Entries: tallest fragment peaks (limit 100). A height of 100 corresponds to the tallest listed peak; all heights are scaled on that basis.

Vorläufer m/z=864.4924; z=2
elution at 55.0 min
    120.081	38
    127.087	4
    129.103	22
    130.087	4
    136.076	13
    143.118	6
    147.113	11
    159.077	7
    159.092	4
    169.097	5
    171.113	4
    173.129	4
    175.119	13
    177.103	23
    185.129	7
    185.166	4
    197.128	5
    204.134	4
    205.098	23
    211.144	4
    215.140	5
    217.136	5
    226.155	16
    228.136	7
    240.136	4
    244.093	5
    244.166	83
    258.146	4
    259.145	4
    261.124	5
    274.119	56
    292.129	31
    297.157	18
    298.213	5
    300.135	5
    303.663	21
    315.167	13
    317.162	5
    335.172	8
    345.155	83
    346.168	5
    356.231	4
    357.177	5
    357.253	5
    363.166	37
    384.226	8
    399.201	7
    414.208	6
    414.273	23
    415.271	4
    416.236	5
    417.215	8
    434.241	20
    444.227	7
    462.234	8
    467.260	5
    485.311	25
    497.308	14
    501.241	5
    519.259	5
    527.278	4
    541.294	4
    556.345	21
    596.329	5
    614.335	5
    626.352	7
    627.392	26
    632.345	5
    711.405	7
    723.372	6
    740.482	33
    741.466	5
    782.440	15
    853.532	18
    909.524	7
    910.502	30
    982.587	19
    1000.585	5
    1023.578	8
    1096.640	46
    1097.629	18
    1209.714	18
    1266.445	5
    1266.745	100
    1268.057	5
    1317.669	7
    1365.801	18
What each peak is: 147.11 y1 +K; 244.17 y2 +P; 357.25 y3 +I; 414.27 y4 +G; 485.31 y5 +A; 556.35 y6 +A; 627.39 y7 +A; 982.59 y10 +EIL; 1096.64 y11 +N; 1209.71 y12 +L; 1266.75 y13 +G; 1365.80 y14 +V; 205.10 b2 +GF; 292.13 b3 +S; 363.17 b4 +A; 462.23 b5 +V; 519.26 b6 +G; 632.35 b7 +L; 129.10 y1-H2O; 130.09 y1-NH3; 226.16 y2-H2O; 274.12 b3-H2O; 345.16 b4-H2O; 444.23 b5-H2O; 501.24 b6-H2O; 614.34 b7-H2O; 177.10 a2; 335.17 a4; 434.24 a5; 143.12 int(AV-CO); 159.08 int(SA); 171.11 int(AV); 185.13 int(LA); 211.14 int(IP); 228.14 int(LN); 240.14 int(SAV-H2O); 244.09 int(NE); 258.15 int(SAV); 298.21 int(ILA); 315.17 int(SAVG); 357.18 int(LNE); 384.23 int(VGLN); 120.08 imm(F)
Best hit: GFSAVGLNEILAAAGIPK, 99%
Formula: C79H130N20O23
Precursor mass error: +4.9 ppm
Share of listed intensity explained: 70%
Bond coverage: 14 of 17
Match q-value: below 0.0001
Observed mass: 1726.970 Da
Order taken from the database: G1-F2, E9-L11

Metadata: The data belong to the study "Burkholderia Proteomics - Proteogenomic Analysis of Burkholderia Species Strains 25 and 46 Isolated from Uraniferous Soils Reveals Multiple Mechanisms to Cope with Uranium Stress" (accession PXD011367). Source species: Burkholderia sp. H5.7(2011). Experimental condition: strain: SRS-46; genome: SAMN08567954; material: cells; treatment: uranyl nitrate; dose: 1000 µM uranium; time: 1 day; medium: 4 M medium with 0.04% yeast extract. The sample was digested using trypsin. Instrument: Q Exactive.